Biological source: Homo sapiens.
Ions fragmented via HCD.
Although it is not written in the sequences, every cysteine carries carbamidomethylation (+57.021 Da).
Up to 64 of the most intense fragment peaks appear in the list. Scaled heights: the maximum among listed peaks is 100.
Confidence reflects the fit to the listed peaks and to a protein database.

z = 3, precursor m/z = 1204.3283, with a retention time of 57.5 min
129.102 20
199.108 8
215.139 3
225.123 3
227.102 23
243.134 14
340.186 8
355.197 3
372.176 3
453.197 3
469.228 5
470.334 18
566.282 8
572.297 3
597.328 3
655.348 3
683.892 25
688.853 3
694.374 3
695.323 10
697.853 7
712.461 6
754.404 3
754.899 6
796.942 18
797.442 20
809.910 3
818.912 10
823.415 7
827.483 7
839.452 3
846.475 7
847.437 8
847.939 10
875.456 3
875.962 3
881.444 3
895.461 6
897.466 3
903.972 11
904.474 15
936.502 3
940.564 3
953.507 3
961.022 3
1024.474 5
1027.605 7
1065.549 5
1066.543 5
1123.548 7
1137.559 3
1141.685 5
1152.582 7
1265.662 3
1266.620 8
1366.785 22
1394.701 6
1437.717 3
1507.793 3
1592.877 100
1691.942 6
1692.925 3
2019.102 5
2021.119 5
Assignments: 470.334 -> y4; 712.461 -> y6; 827.483 -> y7; 940.564 -> y8; 1027.605 -> y9; 1366.785 -> y12; 683.892 -> y12++; 1592.877 -> y14; 796.942 -> y14++; 1691.942 -> y15; 846.475 -> y15++; 243.134 -> b2; 597.328 -> b5; 694.374 -> b6; 823.415 -> b7; 936.502 -> b8; 1065.549 -> b9; 1152.582 -> b10; 1265.662 -> b11; 1394.701 -> b12; 697.853 -> b12++; 1507.793 -> b13; 754.404 -> b13++; 818.912 -> b14++; 875.456 -> b15++; 903.972 -> b16++; 2019.102 -> b18; 129.102 -> y1-H2O; 225.123 -> b2-H2O; 688.853 -> b12-H2O++; 809.910 -> b14-H2O++; 895.461 -> b16-NH3++; 215.139 -> a2; 199.108 -> PE-CO internal; 227.102 -> PE internal; 340.186 -> PEL internal; 355.197 -> KPE internal; 372.176 -> ELE internal; 453.197 -> PEPE internal; 469.228 -> EPEL internal; 566.282 -> PEPEL internal; 695.323 -> PEPELE internal; 797.442 -> y14++ iso1; 875.962 -> b15++ iso1; 904.474 -> b16++ iso1; 1066.543 -> b9 iso1
Rank 1: ELKPEPELESLELELGLVPEPELSLDLEPLLK - 0.99
Theoretical neutral mass: 3609.9532 Da; Precursor mass error: +2.7 ppm; Cleavages seen: 21 of 31; Protein: Signal transducer and activator of transcription 2 (STAT2, P52630); Location: 711-742; Measured neutral mass: 3609.963 Da; Residues the ladder does not order: E1-L2, K3-E5, P19-E20, P21-L23, L27-E28, P29-K32